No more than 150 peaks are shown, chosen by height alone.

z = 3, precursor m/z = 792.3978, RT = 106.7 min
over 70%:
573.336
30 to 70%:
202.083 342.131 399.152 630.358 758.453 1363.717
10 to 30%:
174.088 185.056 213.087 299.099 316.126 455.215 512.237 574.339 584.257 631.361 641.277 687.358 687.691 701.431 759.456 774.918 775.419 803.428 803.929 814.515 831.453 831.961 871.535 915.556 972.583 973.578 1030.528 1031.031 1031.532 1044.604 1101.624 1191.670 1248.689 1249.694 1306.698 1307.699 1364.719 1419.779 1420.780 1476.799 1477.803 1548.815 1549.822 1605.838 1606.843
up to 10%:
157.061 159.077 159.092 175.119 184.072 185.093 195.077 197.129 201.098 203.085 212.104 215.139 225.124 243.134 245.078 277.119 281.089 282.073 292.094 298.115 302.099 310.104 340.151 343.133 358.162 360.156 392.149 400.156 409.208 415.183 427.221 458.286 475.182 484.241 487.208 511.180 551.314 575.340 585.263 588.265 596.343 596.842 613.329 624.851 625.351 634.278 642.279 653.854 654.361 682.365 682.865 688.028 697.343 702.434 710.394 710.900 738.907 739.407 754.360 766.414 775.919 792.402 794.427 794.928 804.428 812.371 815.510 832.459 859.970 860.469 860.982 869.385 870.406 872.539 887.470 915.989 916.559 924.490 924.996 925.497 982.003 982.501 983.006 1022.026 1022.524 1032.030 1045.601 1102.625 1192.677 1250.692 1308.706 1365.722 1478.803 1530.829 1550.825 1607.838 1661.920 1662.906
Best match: NSNPDEIEIDFE(+57.02)TLKPSTLR
Est. probability: 25%
Also possible: NSNPDEIEIDFETLK(+57.02)PSTLR (prob. 10%); NSNPDEIE(+57.02)IDFETLKPSTLR (prob. 10%); NSNPDE(+57.02)IEIDFETLKPSTLR (prob. 10%)
Same sequence; the site is what is uncertain.
Observed mass: 2374.172 Da
Marked peaks for the leading candidate: 175.119 y1 | 573.336 y5 | 701.431 y6 | 814.515 y7 | 915.556 y8 | 458.286 y8++ | 1101.624 y9 | 551.314 y9++ | 1248.689 y10 | 624.851 y10++ | 1363.717 y11 | 682.365 y11++ | 1476.799 y12 | 738.907 y12++ | 1605.838 y13 | 803.428 y13++ | 859.970 y14++ | 924.490 y15++ | 982.003 y16++ | 1030.528 y17++ | 687.358 y17+++ | 202.083 b2 | 316.126 b3 | 794.427 y13-H2O++ | 915.989 y15-NH3++ | 1022.026 y17-NH3++ | 184.072 b2-H2O | 185.056 b2-NH3 | 298.115 b3-H2O | 299.099 b3-NH3 | 511.180 b5-NH3 | 174.088 a2 | 185.093 int(PS) | 197.129 int(TL-H2O) | 212.104 int(NP) | 213.087 int(PD) | 215.139 int(TL) | 225.124 int(EI-H2O) | 243.134 int(EI) | 245.078 int(DE) | 340.151 int(DEI-H2O) | 342.131 int(PDE) | 358.162 int(DEI) | 455.215 int(PDEI) | 584.257 int(PDEIE) | 697.343 int(PDEIEI) | 203.085 b2 isotope | 343.133 int(PDE) isotope | 574.339 y5 isotope | 575.340 y5 2nd isotope | 585.263 int(PDEIE) isotope | 625.351 y10++ isotope | 682.865 y11++ isotope | 687.691 y17+++ isotope | 688.028 y17+++ 2nd isotope | 702.434 y6 isotope | 739.407 y12++ isotope | 794.928 y13-H2O++ isotope | 803.929 y13++ isotope | 804.428 y13++ 2nd isotope | 860.469 y14++ isotope | 916.559 y8 isotope | 924.996 y15++ isotope | 925.497 y15++ 2nd isotope | 982.501 y16++ isotope | 983.006 y16++ 2nd isotope | 1022.524 y17-NH3++ isotope | 1031.031 y17++ isotope | 1031.532 y17++ 2nd isotope | 1032.030 y17++ 3rd isotope | 1102.625 y9 isotope | 1249.694 y10 isotope | 1250.692 y10 2nd isotope | 1364.719 y11 isotope | 1365.722 y11 2nd isotope | 1477.803 y12 isotope | 1478.803 y12 2nd isotope | 1606.843 y13 isotope | 1607.838 y13 2nd isotope

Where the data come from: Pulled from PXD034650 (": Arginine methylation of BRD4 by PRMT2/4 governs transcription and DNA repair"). The sample material stems from Homo sapiens. The sample: strain: HEK293T; material: Myc-BRD4 immunoprecipitate gel band; genotype: overexpression of Myc-BRD4. Enzymatic digestion was performed using trypsin. Which instrument and fragmentation? Orbitrap Fusion Lumos and HCD.